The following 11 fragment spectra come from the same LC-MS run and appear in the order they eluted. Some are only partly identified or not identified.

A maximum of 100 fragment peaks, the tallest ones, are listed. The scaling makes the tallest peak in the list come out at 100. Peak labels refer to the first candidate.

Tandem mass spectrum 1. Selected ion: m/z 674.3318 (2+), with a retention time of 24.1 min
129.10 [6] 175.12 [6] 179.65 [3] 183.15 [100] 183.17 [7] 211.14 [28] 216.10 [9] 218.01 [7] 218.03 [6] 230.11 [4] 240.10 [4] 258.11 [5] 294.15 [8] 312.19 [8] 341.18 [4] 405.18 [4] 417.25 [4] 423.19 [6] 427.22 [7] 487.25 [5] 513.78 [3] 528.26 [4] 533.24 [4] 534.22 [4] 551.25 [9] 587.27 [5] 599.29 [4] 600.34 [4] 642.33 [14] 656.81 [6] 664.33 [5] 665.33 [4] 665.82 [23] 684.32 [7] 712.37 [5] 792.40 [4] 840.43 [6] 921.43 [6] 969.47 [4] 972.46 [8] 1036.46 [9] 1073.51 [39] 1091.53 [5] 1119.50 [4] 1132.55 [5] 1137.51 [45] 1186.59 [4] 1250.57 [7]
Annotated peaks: 129.10 -> y_1-H2O, 183.15 -> a_2, 211.14 -> b_2, 230.11 -> internal-EQ-CO, 240.10 -> internal-EQ-H2O, 258.11 -> internal-EQ, 294.15 -> y_2, 312.19 -> b_3, 405.18 -> y_3-H2O, 423.19 -> y_3, 427.22 -> b_4, 487.25 -> y_4-CH4SO, 533.24 -> y_4-H2O, 534.22 -> y_4-NH3, 551.25 -> y_4, 600.34 -> y_5-CH4SO, 642.33 -> precursor-CH4SO 2+, 664.33 -> y_5, 665.33 -> precursor-H2O 2+, 665.82 -> precursor-NH3 2+, 684.32 -> b_6, 792.40 -> y_6, 921.43 -> y_7, 972.46 -> y_8-CH4SO, 1036.46 -> y_8, 1073.51 -> y_9-CH4SO, 1119.50 -> y_9-H2O, 1137.51 -> y_9, 1186.59 -> y_10-CH4SO, 1250.57 -> y_10
First choice: PITDEQIQEM(ox)K (99%)
Calculated monoisotopic mass: 1346.6388 Da
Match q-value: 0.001
Protein's organism: Homo sapiens
Measured neutral mass: 1346.649 Da

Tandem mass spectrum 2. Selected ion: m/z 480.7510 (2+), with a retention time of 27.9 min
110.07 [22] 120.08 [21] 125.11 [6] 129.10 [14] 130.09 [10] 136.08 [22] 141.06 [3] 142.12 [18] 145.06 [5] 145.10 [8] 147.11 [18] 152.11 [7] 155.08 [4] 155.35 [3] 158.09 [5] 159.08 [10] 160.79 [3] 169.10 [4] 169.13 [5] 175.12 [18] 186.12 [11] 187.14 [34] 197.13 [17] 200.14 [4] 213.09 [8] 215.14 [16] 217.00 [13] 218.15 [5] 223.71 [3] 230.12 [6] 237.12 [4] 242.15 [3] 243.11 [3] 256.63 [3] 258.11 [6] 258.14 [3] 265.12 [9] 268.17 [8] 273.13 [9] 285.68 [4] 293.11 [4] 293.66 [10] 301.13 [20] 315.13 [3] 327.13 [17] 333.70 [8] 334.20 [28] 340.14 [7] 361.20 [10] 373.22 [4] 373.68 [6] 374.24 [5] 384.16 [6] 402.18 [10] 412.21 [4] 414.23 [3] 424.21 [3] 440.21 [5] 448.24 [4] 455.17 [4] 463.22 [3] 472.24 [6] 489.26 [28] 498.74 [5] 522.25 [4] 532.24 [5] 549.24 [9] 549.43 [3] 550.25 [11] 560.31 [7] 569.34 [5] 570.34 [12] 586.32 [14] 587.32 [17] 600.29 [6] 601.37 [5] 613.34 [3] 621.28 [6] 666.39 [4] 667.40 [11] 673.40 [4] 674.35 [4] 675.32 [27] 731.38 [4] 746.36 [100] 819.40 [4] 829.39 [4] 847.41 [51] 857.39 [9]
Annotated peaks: 158.09 -> y_1-NH3, 175.12 -> y_1, 187.14 -> a_2, 197.13 -> b_2-H2O, 215.14 -> b_2, 268.17 -> b_3-H2O, 361.20 -> y_2, 373.68 -> y_5 2+, 424.21 -> y_6 2+, 472.24 -> b_4, 489.26 -> y_3, 675.32 -> y_4, 746.36 -> y_5, 829.39 -> y_6-H2O, 847.41 -> y_6
First choice: LTAE(cam)QWR (90%)
Calculated monoisotopic mass: 959.4825 Da
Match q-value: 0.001
Measured neutral mass: 959.487 Da

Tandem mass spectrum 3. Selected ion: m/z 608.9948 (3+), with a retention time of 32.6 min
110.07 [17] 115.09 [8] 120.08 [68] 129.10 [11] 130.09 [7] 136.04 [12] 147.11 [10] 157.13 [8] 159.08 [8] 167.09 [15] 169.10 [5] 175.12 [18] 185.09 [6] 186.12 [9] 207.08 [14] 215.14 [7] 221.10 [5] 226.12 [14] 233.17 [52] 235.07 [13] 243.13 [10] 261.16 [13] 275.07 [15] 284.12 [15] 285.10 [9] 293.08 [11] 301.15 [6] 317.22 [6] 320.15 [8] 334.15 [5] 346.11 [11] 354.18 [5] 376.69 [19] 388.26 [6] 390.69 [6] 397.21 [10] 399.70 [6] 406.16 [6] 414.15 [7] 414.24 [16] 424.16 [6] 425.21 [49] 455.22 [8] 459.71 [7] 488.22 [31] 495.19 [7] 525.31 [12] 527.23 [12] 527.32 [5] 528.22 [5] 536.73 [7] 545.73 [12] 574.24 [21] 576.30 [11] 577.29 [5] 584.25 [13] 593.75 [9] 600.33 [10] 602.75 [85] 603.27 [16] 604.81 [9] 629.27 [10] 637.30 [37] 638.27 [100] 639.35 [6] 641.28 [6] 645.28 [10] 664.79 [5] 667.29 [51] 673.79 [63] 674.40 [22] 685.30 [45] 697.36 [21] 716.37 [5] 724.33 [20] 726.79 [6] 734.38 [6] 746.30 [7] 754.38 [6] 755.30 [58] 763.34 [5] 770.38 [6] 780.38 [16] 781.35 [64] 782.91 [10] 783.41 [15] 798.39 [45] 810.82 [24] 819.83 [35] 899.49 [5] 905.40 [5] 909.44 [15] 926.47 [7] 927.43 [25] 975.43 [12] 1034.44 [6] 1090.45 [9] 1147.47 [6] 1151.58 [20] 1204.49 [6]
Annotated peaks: 110.07 -> Imm-H, 120.08 -> Imm-F, 129.10 -> y_1-H2O, 130.09 -> y_1-NH3, 147.11 -> y_1, 233.17 -> a_2, 261.16 -> b_2, 317.22 -> y_3, 354.18 -> internal-PQQ, 388.26 -> y_4, 399.70 -> y_8 2+, 414.24 -> internal-LDK(cam), 455.22 -> y_9-NH3 2+, 525.31 -> y_5, 527.32 -> internal-LDK(cam)L, 576.30 -> y_11 2+, 674.40 -> b_5, 697.36 -> y_7, 782.91 -> y_14 2+, 798.39 -> y_8, 899.49 -> b_7, 909.44 -> y_9-NH3, 926.47 -> y_9, 1151.58 -> y_11
First choice: FLDK(cam)LPQQTGDHAGIK (40%); else FLD(cam)KLPQQTGDHAGIK (30%)
The doubt is over which residue is modified.
Measured neutral mass: 1823.963 Da

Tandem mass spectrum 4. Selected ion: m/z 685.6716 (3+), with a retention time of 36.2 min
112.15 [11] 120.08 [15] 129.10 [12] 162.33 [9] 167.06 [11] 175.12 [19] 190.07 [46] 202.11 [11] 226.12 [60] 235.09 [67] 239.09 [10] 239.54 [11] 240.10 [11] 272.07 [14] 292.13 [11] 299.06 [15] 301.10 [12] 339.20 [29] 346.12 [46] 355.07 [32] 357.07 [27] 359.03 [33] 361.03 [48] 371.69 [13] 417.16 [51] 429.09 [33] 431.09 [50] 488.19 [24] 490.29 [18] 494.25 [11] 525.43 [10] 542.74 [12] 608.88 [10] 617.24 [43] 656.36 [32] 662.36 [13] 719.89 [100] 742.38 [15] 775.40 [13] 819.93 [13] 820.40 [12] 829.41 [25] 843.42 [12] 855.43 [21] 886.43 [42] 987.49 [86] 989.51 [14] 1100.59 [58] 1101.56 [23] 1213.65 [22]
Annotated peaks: 175.12 -> y_1, 190.07 -> a_1, 226.12 -> internal-PQ, 339.20 -> internal-PQI, 346.12 -> b_2, 371.69 -> y_6 2+, 417.16 -> b_3, 488.19 -> b_4, 490.29 -> y_4, 494.25 -> y_9 2+, 617.24 -> b_5, 662.36 -> y_12-H2O 2+, 719.89 -> y_13 2+, 742.38 -> y_6, 775.40 -> y_14-H2O 2+, 819.93 -> y_15 2+, 829.41 -> y_7, 855.43 -> y_16 2+, 886.43 -> y_8, 987.49 -> y_9, 1100.59 -> y_10, 1213.65 -> y_11
First choice: (cam)-C(cam)QAAEPQIITGSHDTTIR (75%)
Measured neutral mass: 2053.993 Da

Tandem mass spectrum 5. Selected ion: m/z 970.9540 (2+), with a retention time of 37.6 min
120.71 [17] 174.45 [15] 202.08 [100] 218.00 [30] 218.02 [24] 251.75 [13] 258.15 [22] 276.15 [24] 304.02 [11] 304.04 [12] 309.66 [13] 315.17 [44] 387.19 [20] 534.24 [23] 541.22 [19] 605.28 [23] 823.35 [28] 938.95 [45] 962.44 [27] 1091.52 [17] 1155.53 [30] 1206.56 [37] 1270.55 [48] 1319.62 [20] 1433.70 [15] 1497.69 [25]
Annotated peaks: 202.08 -> b_2, 258.15 -> y_2-H2O, 276.15 -> y_2, 315.17 -> b_3, 387.19 -> y_3-H2O, 534.24 -> y_4, 541.22 -> b_5-NH3, 605.28 -> y_5, 823.35 -> y_7, 938.95 -> precursor-CH4SO 2+, 962.44 -> precursor-NH3 2+, 1155.53 -> y_9, 1206.56 -> y_10-CH4SO, 1270.55 -> y_10, 1497.69 -> y_12
First choice: SNLENIDFK(cam)M(ox)AAEEEK (70%)
Measured neutral mass: 1939.893 Da

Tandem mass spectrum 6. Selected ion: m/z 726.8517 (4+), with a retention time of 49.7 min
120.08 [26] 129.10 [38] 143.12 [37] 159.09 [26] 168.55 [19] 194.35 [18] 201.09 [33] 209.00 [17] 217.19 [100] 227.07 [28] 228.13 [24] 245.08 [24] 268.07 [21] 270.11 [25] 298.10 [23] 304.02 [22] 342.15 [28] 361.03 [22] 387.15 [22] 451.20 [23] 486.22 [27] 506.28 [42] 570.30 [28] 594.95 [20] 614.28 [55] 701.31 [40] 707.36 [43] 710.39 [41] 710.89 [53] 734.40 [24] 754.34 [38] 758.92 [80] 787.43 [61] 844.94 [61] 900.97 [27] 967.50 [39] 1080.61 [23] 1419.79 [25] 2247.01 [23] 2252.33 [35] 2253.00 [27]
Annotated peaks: 120.08 -> Imm-F, 129.10 -> y_1-H2O, 143.12 -> a_1, 201.09 -> internal-AE, 227.07 -> internal-ED-H2O, 228.13 -> b_2, 245.08 -> internal-ED, 270.11 -> internal-DGP, 387.15 -> internal-EEQ, 486.22 -> b_4, 506.28 -> y_14 3+, 570.30 -> y_6, 614.28 -> b_5, 701.31 -> b_6, 707.36 -> y_7, 710.39 -> y_13 2+, 710.89 -> y_13 2+ 13C, 754.34 -> b_7-H2O, 758.92 -> y_14 2+, 787.43 -> y_15 2+, 844.94 -> y_16 2+, 967.50 -> y_9, 1080.61 -> y_10, 1419.79 -> y_13
First choice: (cam)-IGEEQSAEDAEDGPPELLFIHGGHTAK (40%)
Measured neutral mass: 2903.378 Da

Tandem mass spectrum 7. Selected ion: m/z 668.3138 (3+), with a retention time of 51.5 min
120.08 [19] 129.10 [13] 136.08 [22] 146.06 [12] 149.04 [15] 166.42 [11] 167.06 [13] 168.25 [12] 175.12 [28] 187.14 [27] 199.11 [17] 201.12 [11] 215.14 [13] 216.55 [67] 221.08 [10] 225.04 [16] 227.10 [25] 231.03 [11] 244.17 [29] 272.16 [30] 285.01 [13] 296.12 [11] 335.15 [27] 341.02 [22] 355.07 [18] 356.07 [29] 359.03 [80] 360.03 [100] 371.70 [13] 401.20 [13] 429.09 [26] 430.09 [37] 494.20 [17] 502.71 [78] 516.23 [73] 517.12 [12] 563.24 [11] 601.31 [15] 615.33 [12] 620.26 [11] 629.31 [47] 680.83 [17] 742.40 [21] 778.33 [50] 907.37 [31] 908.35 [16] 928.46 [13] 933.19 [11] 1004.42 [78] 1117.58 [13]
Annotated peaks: 175.12 -> y_1, 199.11 -> internal-PE-CO, 227.10 -> internal-PE, 244.17 -> a_2, 272.16 -> b_2, 335.15 -> y_2, 401.20 -> b_3, 494.20 -> y_8-NH3 2+, 502.71 -> y_8 2+, 516.23 -> b_4, 563.24 -> y_4, 629.31 -> b_5, 742.40 -> b_6, 778.33 -> y_6, 907.37 -> y_7, 928.46 -> b_8, 1004.42 -> y_8
First choice: (cam)-TLEDILADAPESQNNC(cam)R (45%); else TLE(cam)DILADAPESQNNC(cam)R (25%)
The doubt is over which residue is modified.
Measured neutral mass: 2001.920 Da

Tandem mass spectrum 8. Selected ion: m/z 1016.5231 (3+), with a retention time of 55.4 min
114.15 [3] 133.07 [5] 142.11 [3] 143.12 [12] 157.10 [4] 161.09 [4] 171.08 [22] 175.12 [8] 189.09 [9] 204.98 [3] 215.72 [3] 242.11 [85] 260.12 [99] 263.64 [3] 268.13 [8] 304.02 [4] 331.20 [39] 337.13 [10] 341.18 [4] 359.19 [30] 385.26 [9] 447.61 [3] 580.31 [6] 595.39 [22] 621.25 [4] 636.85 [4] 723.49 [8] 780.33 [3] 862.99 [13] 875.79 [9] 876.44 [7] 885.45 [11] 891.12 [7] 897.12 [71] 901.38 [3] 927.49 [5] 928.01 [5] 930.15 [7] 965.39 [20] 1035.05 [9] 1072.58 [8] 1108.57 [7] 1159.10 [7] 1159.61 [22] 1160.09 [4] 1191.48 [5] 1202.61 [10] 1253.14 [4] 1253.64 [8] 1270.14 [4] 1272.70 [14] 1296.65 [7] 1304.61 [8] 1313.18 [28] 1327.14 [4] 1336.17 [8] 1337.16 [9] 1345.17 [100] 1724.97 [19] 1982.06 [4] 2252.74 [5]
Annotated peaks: 161.09 -> a_2, 171.08 -> b_2-H2O, 175.12 -> y_1, 189.09 -> b_2, 242.11 -> b_3-H2O, 260.12 -> b_3, 331.20 -> a_4, 341.18 -> b_4-H2O, 359.19 -> b_4, 385.26 -> y_3, 580.31 -> y_10 2+, 595.39 -> y_5, 621.25 -> internal-PSTSTM(ox), 636.85 -> y_11 2+, 723.49 -> y_6, 862.99 -> y_15 2+, 1035.05 -> y_18 2+, 1072.58 -> y_9, 1108.57 -> y_19 2+, 1159.10 -> y_20 2+, 1159.61 -> y_10, 1202.61 -> y_21 2+, 1253.14 -> y_22 2+, 1253.64 -> y_22 2+ 13C, 1272.70 -> y_11, 1296.65 -> y_23 2+, 1313.18 -> y_24-CH4SO 2+, 1336.17 -> y_24-H2O 2+, 1345.17 -> y_24 2+, 1724.97 -> y_15, 1982.06 -> y_17
First choice: TSAVPSTSTM(ox)SQEPELLISGM(diox)EKPLPLR (85%)
Calculated monoisotopic mass: 3046.5203 Da
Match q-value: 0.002
Protein's organism: Homo sapiens
Measured neutral mass: 3046.547 Da

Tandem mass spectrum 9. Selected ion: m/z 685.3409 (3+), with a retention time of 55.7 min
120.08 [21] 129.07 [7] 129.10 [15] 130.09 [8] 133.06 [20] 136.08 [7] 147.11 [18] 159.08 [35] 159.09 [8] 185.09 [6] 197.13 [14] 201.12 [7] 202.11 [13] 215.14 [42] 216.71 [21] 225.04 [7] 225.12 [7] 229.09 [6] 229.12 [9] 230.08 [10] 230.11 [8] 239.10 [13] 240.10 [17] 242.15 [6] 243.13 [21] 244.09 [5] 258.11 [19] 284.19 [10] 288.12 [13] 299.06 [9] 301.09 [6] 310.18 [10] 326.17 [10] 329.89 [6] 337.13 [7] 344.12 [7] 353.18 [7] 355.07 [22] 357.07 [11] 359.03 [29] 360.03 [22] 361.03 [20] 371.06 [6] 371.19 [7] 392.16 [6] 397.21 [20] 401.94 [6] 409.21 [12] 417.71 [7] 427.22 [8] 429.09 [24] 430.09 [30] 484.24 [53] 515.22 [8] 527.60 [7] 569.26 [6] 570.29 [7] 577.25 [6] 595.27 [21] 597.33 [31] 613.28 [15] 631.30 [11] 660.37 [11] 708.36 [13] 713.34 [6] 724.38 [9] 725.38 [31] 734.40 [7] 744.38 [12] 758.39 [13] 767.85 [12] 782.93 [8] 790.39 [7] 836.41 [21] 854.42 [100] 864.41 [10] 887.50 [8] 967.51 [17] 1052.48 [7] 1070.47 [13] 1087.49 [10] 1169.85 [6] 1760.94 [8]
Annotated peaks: 129.10 -> y_1-H2O, 130.09 -> y_1-NH3, 136.08 -> Imm-Y, 147.11 -> y_1, 201.12 -> internal-IS, 215.14 -> a_2, 225.12 -> b_2-H2O, 229.09 -> internal-NN, 229.12 -> internal-ID, 230.08 -> internal-DN, 230.11 -> internal-EQ-CO, 240.10 -> internal-EQ-H2O, 242.15 -> internal-QI, 243.13 -> b_2, 258.11 -> internal-EQ, 288.12 -> internal-TE(cam), 310.18 -> y_2, 326.17 -> b_3-H2O, 353.18 -> internal-IEQ-H2O, 371.19 -> internal-IEQ, 397.21 -> y_3, 427.22 -> b_4-H2O, 484.24 -> y_4, 597.33 -> y_5, 613.28 -> b_5-H2O, 631.30 -> b_5, 708.36 -> y_6-NH3, 725.38 -> y_6, 744.38 -> b_6, 836.41 -> y_7-H2O, 854.42 -> y_7, 967.51 -> y_8, 1087.49 -> b_9
First choice: ELTTE(cam)IDNNIEQISSYK (75%)
Measured neutral mass: 2053.001 Da

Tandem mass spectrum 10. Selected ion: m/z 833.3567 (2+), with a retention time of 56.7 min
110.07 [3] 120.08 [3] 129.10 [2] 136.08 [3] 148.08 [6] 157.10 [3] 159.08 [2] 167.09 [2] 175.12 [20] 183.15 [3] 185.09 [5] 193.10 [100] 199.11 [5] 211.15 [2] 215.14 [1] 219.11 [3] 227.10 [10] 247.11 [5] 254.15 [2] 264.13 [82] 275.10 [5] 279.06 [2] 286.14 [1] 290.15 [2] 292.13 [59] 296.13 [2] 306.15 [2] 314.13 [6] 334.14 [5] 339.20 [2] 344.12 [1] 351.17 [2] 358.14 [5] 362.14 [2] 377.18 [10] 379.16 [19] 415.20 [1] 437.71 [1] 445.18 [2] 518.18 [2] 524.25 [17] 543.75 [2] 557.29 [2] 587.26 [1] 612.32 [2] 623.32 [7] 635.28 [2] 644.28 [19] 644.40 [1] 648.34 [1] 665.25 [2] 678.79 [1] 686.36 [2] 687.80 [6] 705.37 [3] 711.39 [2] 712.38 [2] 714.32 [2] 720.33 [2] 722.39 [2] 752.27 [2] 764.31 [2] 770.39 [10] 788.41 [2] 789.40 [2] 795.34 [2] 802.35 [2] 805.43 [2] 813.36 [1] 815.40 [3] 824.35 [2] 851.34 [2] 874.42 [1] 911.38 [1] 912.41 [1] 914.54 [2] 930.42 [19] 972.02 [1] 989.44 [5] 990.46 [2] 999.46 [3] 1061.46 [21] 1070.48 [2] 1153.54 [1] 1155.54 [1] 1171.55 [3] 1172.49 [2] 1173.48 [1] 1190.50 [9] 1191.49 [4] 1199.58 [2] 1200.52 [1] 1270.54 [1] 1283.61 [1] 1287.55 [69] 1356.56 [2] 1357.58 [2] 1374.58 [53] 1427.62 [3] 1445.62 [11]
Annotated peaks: 120.08 -> Imm-F, 136.08 -> Imm-Y, 157.10 -> internal-SP-CO, 159.08 -> internal-AS, 175.12 -> y_1, 185.09 -> internal-SP, 193.10 -> a_1, 199.11 -> internal-PE-CO, 227.10 -> internal-PE, 264.13 -> a_2, 290.15 -> y_2, 292.13 -> b_2, 351.17 -> a_3, 358.14 -> internal-PEM, 377.18 -> y_3, 379.16 -> b_3, 518.18 -> internal-PEMC(cam), 524.25 -> y_4, 623.32 -> y_5, 635.28 -> y_10-H2O 2+, 644.28 -> y_10 2+, 665.25 -> internal-PEMC(cam)F, 678.79 -> y_11-H2O 2+, 687.80 -> y_11 2+, 764.31 -> internal-PEMC(cam)FV, 770.39 -> y_6, 824.35 -> precursor-H2O 2+, 912.41 -> y_7-H2O, 930.42 -> y_7, 1061.46 -> y_8, 1172.49 -> y_9-H2O, 1173.48 -> y_9-NH3, 1190.50 -> y_9, 1270.54 -> y_10-NH3, 1287.55 -> y_10, 1356.56 -> y_11-H2O, 1357.58 -> y_11-H2O 13C, 1374.58 -> y_11, 1427.62 -> y_12-H2O, 1445.62 -> y_12
First choice: (cam)-YASPEMC(cam)FVFSDR (65%)
Measured neutral mass: 1664.699 Da

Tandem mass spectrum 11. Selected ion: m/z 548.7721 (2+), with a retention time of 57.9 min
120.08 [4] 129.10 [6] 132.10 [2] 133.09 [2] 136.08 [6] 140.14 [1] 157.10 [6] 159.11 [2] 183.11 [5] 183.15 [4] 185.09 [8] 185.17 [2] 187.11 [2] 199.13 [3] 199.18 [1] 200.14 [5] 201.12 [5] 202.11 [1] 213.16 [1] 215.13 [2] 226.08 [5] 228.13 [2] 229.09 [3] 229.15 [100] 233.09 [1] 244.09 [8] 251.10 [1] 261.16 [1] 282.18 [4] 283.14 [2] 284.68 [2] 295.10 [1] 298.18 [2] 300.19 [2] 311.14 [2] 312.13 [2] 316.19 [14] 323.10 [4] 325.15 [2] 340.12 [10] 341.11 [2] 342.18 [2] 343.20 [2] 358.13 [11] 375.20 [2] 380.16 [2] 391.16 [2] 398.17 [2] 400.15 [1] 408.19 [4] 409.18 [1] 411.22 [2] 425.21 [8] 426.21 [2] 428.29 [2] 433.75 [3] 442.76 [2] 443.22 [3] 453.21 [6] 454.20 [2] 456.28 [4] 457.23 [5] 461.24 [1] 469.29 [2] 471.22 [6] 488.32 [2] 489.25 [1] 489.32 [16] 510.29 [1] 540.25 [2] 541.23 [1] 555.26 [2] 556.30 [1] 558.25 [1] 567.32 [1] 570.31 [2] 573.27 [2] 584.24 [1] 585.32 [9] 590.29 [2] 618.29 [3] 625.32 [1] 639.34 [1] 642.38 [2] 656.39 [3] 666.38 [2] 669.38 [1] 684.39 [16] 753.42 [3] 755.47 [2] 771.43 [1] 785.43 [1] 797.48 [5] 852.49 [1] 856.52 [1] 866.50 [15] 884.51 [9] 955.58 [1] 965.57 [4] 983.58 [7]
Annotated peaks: 120.08 -> Imm-F, 132.10 -> y_1, 136.08 -> Imm-Y, 157.10 -> internal-SP-CO, 185.09 -> internal-SP, 200.14 -> internal-NI-CO, 226.08 -> b_2-H2O, 228.13 -> internal-NI, 229.09 -> internal-NN, 229.15 -> y_2, 233.09 -> internal-YS-H2O, 244.09 -> b_2, 251.10 -> internal-YS, 261.16 -> internal-IF, 283.14 -> internal-FY-CO, 298.18 -> y_3-H2O, 311.14 -> internal-FY, 316.19 -> y_3, 340.12 -> b_3-H2O, 341.11 -> b_3-NH3, 342.18 -> internal-NNI, 358.13 -> b_3, 375.20 -> internal-NIF, 380.16 -> internal-FYS-H2O, 398.17 -> internal-FYS, 443.22 -> a_4, 453.21 -> b_4-H2O, 461.24 -> y_4-H2O, 471.22 -> b_4, 590.29 -> a_5, 618.29 -> b_5
First choice: ENNIFYSPI (99%)
Calculated monoisotopic mass: 1095.5237 Da
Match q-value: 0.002
Measured neutral mass: 1095.530 Da

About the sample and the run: This one is from Homo sapiens. Peptides were generated by digestion with trypsin. Recorded with HCD fragmentation (instrument: Q Exactive).